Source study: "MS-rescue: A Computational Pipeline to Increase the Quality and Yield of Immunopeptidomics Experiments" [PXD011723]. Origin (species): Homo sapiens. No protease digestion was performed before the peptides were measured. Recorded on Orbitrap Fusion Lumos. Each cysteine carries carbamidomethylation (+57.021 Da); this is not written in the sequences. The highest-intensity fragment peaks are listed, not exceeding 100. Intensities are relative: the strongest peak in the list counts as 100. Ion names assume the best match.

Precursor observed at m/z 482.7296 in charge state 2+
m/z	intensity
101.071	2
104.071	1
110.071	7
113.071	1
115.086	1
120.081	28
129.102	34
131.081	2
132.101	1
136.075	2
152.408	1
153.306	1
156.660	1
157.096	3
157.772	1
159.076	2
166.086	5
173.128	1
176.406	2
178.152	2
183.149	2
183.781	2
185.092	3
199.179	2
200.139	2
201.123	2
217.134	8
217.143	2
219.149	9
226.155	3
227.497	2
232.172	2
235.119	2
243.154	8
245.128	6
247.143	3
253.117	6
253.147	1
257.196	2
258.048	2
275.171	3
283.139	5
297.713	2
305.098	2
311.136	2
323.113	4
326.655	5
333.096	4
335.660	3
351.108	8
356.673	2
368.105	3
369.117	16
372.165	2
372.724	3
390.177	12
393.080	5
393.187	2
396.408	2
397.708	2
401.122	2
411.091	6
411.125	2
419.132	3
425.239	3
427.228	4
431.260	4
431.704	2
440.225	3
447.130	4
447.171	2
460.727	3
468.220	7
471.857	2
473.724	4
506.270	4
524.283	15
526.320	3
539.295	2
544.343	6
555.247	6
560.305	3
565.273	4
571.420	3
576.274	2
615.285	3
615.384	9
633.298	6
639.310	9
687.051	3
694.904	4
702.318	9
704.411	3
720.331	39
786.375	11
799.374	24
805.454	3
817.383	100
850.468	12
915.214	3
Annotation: immonium H at 110.071; immonium F at 120.081; int(PS-CO) at 157.096; y1 at 166.086; int(PS) at 185.092; a2 at 217.134; b2 at 245.128; y2 at 253.117; b7²⁺ at 356.673; y3-H2O at 372.165; y3 at 390.177; parent-H2O²⁺ at 473.724; int(PSGSVH) at 565.273; y5 at 576.274; y6-H2O at 615.285; y6 at 633.298; y7-H2O at 702.318; y7 at 720.331; b8 at 799.374; y8 at 817.383
Ranked matches:
* FPSGSVHSF - 0.99
Molecular formula: C45H61N11O13
Precursor error: -0.4 ppm
Explained intensity: 46%
Taxon: Homo sapiens
Precursor neutral mass: 963.445 Da
Order taken from the database: S5-V6